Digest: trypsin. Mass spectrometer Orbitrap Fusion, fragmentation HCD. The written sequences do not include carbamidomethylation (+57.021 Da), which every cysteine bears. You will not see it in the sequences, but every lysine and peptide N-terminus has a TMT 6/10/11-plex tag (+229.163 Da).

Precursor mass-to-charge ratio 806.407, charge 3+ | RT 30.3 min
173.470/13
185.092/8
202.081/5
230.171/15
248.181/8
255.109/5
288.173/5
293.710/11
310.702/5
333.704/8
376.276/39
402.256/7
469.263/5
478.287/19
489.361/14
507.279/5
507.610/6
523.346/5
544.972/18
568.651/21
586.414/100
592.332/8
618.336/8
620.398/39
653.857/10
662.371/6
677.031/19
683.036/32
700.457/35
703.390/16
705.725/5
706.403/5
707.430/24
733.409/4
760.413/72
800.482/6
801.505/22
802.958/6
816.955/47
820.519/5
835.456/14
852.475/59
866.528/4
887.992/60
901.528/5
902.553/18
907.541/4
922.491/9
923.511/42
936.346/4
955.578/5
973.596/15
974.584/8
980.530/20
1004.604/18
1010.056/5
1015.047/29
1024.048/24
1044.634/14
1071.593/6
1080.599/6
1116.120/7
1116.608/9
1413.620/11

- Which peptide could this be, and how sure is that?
  #1 TFPPYSCESDPSLSPFK - 99%

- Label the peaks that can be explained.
  620.398: y3 | 376.276: y1 | 707.430: y4 | 478.287: b2 | 1004.604: y7 | 230.171: cleaved tag | 835.456: b5 | 1413.620: b10 | 922.491: b6 | 523.346: y2 | 310.702: y3^2 | 820.519: y5 | 907.541: y6

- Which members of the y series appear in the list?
  y1, y2, y3, y4, y5, y6 and y7.

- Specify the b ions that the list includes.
  b2, b5, b6 and b10.